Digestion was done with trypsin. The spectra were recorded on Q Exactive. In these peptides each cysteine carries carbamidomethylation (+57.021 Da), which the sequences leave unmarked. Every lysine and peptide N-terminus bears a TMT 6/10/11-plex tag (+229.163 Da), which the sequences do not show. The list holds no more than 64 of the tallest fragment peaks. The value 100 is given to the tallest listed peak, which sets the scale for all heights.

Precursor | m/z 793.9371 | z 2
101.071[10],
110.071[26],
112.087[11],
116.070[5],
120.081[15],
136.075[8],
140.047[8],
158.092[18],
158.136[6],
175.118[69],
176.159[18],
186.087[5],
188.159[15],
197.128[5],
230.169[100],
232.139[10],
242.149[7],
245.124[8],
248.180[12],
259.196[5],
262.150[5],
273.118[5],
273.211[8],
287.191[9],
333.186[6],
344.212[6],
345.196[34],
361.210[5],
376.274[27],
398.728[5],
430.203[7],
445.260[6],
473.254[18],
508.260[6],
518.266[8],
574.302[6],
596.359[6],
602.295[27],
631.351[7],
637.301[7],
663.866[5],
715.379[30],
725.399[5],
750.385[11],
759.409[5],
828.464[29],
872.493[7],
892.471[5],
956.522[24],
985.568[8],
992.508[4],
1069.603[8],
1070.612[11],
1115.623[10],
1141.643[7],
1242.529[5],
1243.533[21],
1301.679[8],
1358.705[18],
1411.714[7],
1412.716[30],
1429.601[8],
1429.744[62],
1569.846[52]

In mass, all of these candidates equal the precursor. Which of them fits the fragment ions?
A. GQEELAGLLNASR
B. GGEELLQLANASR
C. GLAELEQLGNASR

Answer: B
b and y ions that find a matching peak: 4 for A, 16 for B and 4 for C.

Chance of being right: 99%
Annotation: imm Q (101.07), imm R-NH3 (112.09), y1-NH3 (158.09), y1 (175.12), intact tag (230.17), y2-NH3 (245.12), a1 (259.20), y2 (262.15), int. NAS (273.12), b1 (287.19), y3 (333.19), b2 (344.21), y4-NH3 (430.20), a3 (445.26), b3 (473.25), y5 (518.27), a4 (574.30), b4 (602.30), y6 (631.35), b5 (715.38), y7 (759.41), b6 (828.46), y8 (872.49), b7 (956.52), y9 (985.57), b8 (1069.60)